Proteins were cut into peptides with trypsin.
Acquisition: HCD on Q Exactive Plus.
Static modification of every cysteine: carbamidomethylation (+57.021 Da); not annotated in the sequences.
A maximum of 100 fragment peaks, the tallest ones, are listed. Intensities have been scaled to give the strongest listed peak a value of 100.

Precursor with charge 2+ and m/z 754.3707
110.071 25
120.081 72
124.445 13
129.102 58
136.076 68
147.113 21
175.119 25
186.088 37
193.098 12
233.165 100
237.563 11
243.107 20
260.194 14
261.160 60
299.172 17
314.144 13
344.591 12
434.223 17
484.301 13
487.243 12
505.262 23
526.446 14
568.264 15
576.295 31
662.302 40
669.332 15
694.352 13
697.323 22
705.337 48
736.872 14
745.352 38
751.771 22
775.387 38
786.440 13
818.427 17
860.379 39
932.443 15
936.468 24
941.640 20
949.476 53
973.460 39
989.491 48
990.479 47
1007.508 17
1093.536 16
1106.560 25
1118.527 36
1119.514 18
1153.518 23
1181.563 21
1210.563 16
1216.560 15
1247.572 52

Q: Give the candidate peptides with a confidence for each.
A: FLEEGNLEAAASEK (high)

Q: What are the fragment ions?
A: 147.113 y1; 434.223 y4; 505.262 y5; 576.295 y6; 705.337 y7; 818.427 y8; 989.491 y10; 1118.527 y11; 1247.572 y12; 261.160 b2; 932.443 b8; 129.102 y1-H2O; 487.243 y5-H2O; 233.165 a2; 745.352 precursor-H2O^2+; 120.081 imm F

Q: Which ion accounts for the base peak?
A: m/z 233.165: a2, the first 2 residues (FL), charge 1+, minus CO.